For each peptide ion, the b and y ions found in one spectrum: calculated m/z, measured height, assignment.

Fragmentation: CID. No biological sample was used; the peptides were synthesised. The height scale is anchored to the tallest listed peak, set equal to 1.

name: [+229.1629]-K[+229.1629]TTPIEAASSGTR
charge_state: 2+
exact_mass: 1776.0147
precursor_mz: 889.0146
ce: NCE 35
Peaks
[333.188,0.03] y3
[389.688,0.03] y8++
[420.220,0.05] y4
[446.230,0.03] y9++
[507.252,0.10] y5
[545.280,0.08] y11++
[564.855,0.31] b6++
[578.289,0.13] y6
[587.428,0.72] b1
[595.804,0.03] y12++
[600.374,0.33] b7++
[635.892,0.41] b8++
[649.326,1.00] y7
[679.408,0.15] b9++
[688.476,0.33] b2
[722.924,0.05] b10++
[751.435,0.10] b11++
[778.369,0.28] y8
[789.523,0.38] b3
[801.959,0.41] b12++
[988.506,0.67] y10
[999.660,0.26] b5
[1089.553,0.33] y11
[1128.703,0.72] b6
[1190.601,0.95] y12
[1199.740,0.23] b7
[1270.777,0.15] b8
[1357.809,0.10] b9
[1602.910,0.26] b12

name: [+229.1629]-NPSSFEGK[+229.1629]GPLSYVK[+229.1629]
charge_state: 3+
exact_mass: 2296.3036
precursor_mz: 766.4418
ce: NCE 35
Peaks
[344.213,0.41] b1
[376.276,0.37] y1
[441.266,0.03] b2
[475.344,0.16] y2
[496.803,0.01] y7++
[528.298,0.06] b3
[615.330,0.10] b4
[638.407,0.22] y3
[653.364,0.48] b8++
[675.431,0.09] y8++
[681.875,0.30] b9++
[725.440,0.34] y4
[730.401,0.11] b10++
[768.464,0.01] y10++
[786.943,0.24] b11++
[830.459,0.22] b12++
[838.524,0.06] y5
[841.998,0.05] y11++
[885.514,0.18] y12++
[891.441,0.33] b6
[911.991,0.25] b13++
[929.030,0.06] y13++
[935.576,0.21] y6
[948.462,0.06] b7
[961.525,0.33] b14++
[977.556,1.00] y14++
[992.598,0.34] y7
[1305.720,0.03] b8
[1362.742,0.01] b9
[1406.877,0.03] y9

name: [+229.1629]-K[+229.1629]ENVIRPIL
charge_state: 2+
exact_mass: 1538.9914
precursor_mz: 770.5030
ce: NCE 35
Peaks
[342.239,0.03] y3
[465.295,0.17] b4++
[498.340,0.05] y4
[521.837,0.24] b5++
[587.428,0.19] b1
[599.887,1.00] b6++
[611.424,0.07] y5
[648.414,0.15] b7++
[704.956,0.67] b8++
[710.492,0.05] y6
[716.471,0.22] b2
[824.535,0.21] y7
[830.514,0.07] b3
[929.582,0.12] b4
[953.578,0.13] y8
[1042.666,0.17] b5
[1198.767,0.05] b6

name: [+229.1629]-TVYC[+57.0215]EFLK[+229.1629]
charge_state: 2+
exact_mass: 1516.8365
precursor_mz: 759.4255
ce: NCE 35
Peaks
[331.218,0.57] b1
[376.276,0.81] y1
[430.286,0.68] b2
[489.360,0.47] y2
[593.350,0.48] b3
[594.320,0.23] y7++
[636.428,0.81] y3
[753.380,0.02] b4
[765.471,0.23] y4
[882.423,0.66] b5
[925.501,0.73] y5
[1029.491,0.49] b6
[1088.565,1.00] y6
[1142.575,0.48] b7
[1187.633,0.47] y7

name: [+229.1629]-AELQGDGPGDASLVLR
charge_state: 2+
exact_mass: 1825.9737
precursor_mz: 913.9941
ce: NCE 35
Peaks
[301.207,0.03] b1
[430.250,0.13] b2
[543.334,0.09] b3
[587.388,0.02] y5
[658.425,0.50] y6
[671.393,0.15] b4
[728.414,0.04] b5
[773.452,0.02] y7
[830.473,0.01] y8
[843.441,0.99] b6
[927.526,0.04] y9
[984.547,1.00] y10
[1054.537,0.01] b9
[1099.574,0.03] y11
[1156.596,0.10] y12
[1169.564,0.28] b10
[1240.601,0.02] b11
[1284.654,0.03] y13
[1327.633,0.01] b12
[1397.738,0.05] y14
[1440.717,0.01] b13
[1526.781,0.02] y15
[1539.785,0.02] b14
[1652.869,0.03] b15

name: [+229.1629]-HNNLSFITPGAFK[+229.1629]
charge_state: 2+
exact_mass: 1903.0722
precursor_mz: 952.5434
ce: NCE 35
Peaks
[367.229,0.08] b1
[376.276,0.16] y1
[481.272,0.06] b2
[523.344,0.13] y2
[578.819,0.01] b8++
[594.381,0.07] y3
[595.315,0.17] b3
[651.403,0.08] y4
[691.375,0.02] b11++
[708.399,0.22] b4
[748.456,1.00] y5
[764.909,0.01] b12++
[795.431,0.13] b5
[849.503,0.47] y6
[942.500,0.08] b6
[962.587,0.12] y7
[1055.583,0.38] b7
[1109.656,0.16] y8
[1156.631,0.27] b8
[1196.688,0.27] y9
[1309.772,0.07] y10
[1310.705,0.06] b10
[1381.743,0.06] b11
[1423.815,0.05] y11
[1528.811,0.08] b12
[1537.858,0.08] y12

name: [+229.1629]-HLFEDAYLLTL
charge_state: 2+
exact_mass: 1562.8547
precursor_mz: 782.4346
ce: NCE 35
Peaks
[233.150,0.01] y2
[346.234,0.02] y3
[436.229,0.01] b5++
[471.748,0.10] b6++
[553.279,0.46] b7++
[609.821,1.00] b8++
[622.381,0.01] y5
[627.382,0.01] b3
[666.363,0.60] b9++
[693.418,0.03] y6
[716.887,0.69] b10++
[756.424,0.02] b4
[871.451,0.02] b5
[942.488,0.04] b6
[1105.552,0.13] b7
[1218.636,0.12] b8
[1331.720,0.06] b9

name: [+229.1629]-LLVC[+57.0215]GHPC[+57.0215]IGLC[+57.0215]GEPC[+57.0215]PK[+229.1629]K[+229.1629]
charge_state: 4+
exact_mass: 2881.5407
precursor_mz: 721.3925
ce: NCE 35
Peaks
[330.877,0.02] y4+++
[343.254,0.08] b1
[376.276,0.10] y1
[415.797,0.14] y3++
[455.263,0.16] b6++
[456.338,0.12] b2
[495.812,0.02] y4++
[503.789,0.03] b7++
[544.339,0.94] y5++
[555.407,0.09] b3
[572.990,0.02] y11+++
[583.804,0.19] b8++
[608.860,0.05] y6++
[626.333,0.15] y12+++
[637.371,0.22] y7++
[640.346,0.13] b9++
[658.684,0.98] y13+++
[668.857,0.15] b10++
[704.370,0.07] y14+++
[715.437,0.02] b4
[725.399,0.03] b11++
[733.534,0.03] y2
[772.459,0.21] b5
[773.928,0.16] y9++
[776.721,0.01] y16+++
[802.439,0.68] y10++
[805.414,0.04] b12++
[809.744,0.03] y17+++
[830.586,0.11] y3
[833.925,0.05] b13++
[836.431,0.03] b18+++
[847.439,0.08] y18+++
[858.981,0.45] y11++
[898.446,0.33] b14++
[909.518,1.00] b6
[938.996,0.07] y12++
[946.973,0.01] b15++
[987.522,0.51] y13++
[990.617,0.01] y4
[1026.988,0.01] b16++
[1087.670,0.11] y5
[1273.734,0.02] y7
[1433.765,0.01] y8